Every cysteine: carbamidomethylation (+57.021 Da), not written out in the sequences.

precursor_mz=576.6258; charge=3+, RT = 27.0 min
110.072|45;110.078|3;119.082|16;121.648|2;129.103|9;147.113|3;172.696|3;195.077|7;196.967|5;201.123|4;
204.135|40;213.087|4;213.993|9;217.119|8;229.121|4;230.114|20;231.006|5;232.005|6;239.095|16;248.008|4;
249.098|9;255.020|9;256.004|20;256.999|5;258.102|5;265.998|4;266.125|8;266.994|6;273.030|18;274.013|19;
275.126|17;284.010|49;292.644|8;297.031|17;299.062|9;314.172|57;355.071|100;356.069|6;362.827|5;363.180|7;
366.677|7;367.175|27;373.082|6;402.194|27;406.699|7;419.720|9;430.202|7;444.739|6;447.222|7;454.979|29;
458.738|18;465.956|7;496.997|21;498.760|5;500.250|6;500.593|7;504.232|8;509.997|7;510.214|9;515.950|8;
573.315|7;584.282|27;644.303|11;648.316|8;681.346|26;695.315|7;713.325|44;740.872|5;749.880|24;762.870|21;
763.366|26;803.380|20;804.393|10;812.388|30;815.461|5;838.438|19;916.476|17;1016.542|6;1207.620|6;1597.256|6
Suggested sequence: TQHHVEALVEHQN[Deamidated]GK 98%
PTMs: deamidation on N13
Formula: C73H114N24O25
Mass error: +9.8 ppm
Matched intensity: 48%
Bonds covered: 11 of 14
Protein match: Large ribosomal subunit protein uL18m (MRPL18, Q9H0U6)
Organism: Homo sapiens
Stretches of unproven order: T1-Q2, V5-E6, Q12-N13
Interpreted peaks: y1 147.113, y2 204.135, y4 447.222, y5 584.282, y5++ 292.644, y6 713.325, y7 812.388, y7++ 406.699, y9++ 498.760, y12++ 681.346, y13++ 749.880, y13+++ 500.250, b2 230.114, b3 367.175, b4 504.232, b6++ 366.677, b7 803.380, b7++ 402.194, b8 916.476, b8++ 458.738, b13++ 762.870, y1-H2O 129.103, y6-H2O 695.315, y13-H2O++ 740.872, b2-NH3 213.087, internal EAL 314.172, imm(H) 110.072, b13++ M+1 763.366

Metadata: This sample is of Homo sapiens origin. Proteolytic enzyme: trypsin. The peptide ions were fragmented by HCD.